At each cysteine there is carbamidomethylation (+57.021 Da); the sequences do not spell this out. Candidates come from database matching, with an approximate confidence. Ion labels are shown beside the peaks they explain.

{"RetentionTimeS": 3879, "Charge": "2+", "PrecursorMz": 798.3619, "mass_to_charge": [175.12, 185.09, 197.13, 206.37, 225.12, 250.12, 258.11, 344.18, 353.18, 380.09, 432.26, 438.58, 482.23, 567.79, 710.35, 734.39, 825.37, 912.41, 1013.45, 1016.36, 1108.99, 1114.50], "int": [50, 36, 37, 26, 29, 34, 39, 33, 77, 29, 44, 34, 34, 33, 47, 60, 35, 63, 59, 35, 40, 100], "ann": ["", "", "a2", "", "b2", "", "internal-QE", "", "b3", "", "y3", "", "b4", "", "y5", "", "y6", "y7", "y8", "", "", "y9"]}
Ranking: {"[-17.0265]-QIQETTSDYDREK": "99%"}
PTMs: cyclisation to pyroglutamate on the N-terminus | Molecular formula: C66H102N18O28 | Mass error: -1.2 ppm | Explained intensity: 58% | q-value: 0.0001 | Taxon: Aquifex aeolicus | Observed mass: 1594.709 Da

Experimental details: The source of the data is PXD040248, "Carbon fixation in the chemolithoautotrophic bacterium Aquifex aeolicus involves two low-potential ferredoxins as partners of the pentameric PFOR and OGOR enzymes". The sample was sourced from Aquifex aeolicus. Proteins were digested with trypsin. Instrument used: Q Exactive. Fragmentation used: HCD.